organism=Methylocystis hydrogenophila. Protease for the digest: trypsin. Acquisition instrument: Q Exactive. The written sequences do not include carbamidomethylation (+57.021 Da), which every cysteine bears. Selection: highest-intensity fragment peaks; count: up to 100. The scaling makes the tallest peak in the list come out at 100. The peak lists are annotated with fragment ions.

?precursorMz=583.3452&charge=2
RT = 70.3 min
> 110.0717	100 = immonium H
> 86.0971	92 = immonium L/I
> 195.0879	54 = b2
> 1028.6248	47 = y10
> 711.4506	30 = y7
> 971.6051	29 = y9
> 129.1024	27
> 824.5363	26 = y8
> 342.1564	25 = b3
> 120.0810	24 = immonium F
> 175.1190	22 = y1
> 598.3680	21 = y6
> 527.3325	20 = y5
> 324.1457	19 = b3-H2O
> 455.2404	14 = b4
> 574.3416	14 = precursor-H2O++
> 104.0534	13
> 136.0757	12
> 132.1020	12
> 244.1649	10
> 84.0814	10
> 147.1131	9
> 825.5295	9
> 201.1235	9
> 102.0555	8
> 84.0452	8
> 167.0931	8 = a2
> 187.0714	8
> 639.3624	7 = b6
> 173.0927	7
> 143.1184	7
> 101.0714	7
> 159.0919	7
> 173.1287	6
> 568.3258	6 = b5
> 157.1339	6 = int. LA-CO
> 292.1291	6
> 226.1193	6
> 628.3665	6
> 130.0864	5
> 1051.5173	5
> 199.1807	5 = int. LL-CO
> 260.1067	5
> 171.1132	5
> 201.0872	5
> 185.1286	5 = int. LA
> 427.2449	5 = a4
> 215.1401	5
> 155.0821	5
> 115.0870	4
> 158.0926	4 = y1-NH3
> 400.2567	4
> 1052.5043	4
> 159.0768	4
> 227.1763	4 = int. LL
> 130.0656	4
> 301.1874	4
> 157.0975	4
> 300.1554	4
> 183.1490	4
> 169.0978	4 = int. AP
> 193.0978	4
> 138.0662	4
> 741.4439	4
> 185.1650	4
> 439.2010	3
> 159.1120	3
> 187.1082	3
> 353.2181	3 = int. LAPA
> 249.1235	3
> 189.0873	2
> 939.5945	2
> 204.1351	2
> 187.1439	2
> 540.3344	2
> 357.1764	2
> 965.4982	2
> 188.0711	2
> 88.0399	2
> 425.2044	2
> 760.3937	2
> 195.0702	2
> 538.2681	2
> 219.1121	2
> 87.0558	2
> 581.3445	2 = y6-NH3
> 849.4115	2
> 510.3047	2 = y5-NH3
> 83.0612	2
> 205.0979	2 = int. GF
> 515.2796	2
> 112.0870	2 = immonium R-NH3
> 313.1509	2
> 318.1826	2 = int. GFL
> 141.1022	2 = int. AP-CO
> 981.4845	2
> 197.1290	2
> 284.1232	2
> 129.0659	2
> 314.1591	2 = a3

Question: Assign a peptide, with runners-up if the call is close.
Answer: HGFLLAPALAR
Match probability: 99%

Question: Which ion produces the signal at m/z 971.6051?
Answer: That's y9 at m/z 971.6051, in other words the last 9 residues (FLLAPALAR), charge 1+.